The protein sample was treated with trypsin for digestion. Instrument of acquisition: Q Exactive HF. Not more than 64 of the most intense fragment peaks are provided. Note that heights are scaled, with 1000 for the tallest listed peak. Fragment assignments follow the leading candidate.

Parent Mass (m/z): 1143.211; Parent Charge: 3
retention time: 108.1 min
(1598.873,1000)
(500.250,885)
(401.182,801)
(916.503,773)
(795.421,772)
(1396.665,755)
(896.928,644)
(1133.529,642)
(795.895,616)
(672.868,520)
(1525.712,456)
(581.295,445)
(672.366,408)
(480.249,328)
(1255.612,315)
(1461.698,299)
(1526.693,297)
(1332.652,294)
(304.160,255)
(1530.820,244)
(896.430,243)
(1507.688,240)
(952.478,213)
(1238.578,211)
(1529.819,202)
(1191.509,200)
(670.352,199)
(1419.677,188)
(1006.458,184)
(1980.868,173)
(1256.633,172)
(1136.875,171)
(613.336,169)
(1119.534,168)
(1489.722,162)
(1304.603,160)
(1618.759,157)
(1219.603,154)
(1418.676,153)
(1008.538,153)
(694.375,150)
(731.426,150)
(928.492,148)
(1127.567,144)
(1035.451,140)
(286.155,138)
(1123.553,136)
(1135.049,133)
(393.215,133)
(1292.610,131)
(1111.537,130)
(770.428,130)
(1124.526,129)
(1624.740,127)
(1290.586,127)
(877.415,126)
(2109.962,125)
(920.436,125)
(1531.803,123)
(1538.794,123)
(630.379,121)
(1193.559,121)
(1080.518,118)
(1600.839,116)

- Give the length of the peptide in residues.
  31 amino acid residues.

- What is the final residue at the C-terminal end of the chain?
  Lysine, K.

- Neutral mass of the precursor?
  Taking the proton mass 1.00728 off the m/z and then multiplying by 3 gives 3426.611 Da.

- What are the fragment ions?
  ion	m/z
y3+ +M[Oxidation]VK	393.215
y4+ +S	480.249
y5+ +T	581.295
y6+ +L	694.375
y7+ +T	795.421
y9+ +NV	1008.538
y10+ +D	1123.553
y11+ +D	1238.578
y13+ +GT	1396.665
y14+ +E	1525.712
y15+ +V	1624.740
b3+ +DVW	401.182
b4+ +V	500.250
b5+ +I	613.336
b6+ +G	670.352
b10+	1127.567
b11+ +Q	1255.612
b12+ +Y	1418.676
b13+ +A	1489.722
b14+ +E	1618.759
y6-CH4SO+	630.379
y7-CH4SO+	731.426
y13-CH4SO+	1332.652
y14-CH4SO+	1461.698
y14-H2O+	1507.688
y17-H2O++	896.430
y17-NH3++	896.928
int(VW)	286.155
b12+ M+1	1419.677

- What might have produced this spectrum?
  DVWVIGVDKDQYAEGQVEGTDDNVTLTSM[Oxidation]VK
Assignment confidence: very high

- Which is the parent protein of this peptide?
  Lipoprotein (BATR1942_13620, A0ABN3ZDF2), residues 253 to 283.

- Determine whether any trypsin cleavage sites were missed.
  The peptide has 1, after K9.